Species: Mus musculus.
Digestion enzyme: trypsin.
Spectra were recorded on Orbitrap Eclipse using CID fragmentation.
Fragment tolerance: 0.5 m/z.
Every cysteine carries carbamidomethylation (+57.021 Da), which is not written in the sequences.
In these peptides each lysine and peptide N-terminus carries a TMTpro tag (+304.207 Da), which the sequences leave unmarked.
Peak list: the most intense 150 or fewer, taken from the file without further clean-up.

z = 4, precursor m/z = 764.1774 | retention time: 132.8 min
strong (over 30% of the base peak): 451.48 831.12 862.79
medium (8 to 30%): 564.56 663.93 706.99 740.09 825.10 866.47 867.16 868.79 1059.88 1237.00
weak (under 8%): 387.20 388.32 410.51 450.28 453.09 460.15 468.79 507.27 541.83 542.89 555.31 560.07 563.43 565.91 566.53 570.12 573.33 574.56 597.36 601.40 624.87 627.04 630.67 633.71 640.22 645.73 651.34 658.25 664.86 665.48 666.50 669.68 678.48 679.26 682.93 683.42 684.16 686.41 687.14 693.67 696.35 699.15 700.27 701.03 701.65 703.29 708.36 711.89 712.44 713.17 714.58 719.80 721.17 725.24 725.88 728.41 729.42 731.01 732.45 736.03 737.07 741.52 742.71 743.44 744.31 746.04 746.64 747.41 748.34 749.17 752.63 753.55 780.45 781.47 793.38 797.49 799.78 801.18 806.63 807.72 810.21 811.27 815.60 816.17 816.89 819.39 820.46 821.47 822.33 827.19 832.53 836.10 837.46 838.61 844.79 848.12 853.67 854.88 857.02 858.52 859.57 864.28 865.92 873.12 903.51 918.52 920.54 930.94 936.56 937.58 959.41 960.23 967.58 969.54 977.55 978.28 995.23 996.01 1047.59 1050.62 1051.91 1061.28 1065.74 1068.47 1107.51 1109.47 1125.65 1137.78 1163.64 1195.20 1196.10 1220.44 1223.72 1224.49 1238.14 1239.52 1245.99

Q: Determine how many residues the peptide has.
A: Its length is 23 residues.

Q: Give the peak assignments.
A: y1 (451.48); y2 (564.56); y3 (665.48); y4 (780.45); y5 (837.46); b9++ (627.04); b10++ (683.42); b11++ (711.89); b13++ (810.21); b14++ (866.47); b16++ (995.23); b17++ (1059.88); b18++ (1109.47); b21++ (1245.99); y12-H2O++ (807.72); b21-H2O++ (1237.00); y3 isotope (666.50); y4 isotope (781.47); y5 isotope (838.61)

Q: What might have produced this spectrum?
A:
1. GPDEEHLGILGPVIWAEVGDTIK: 99%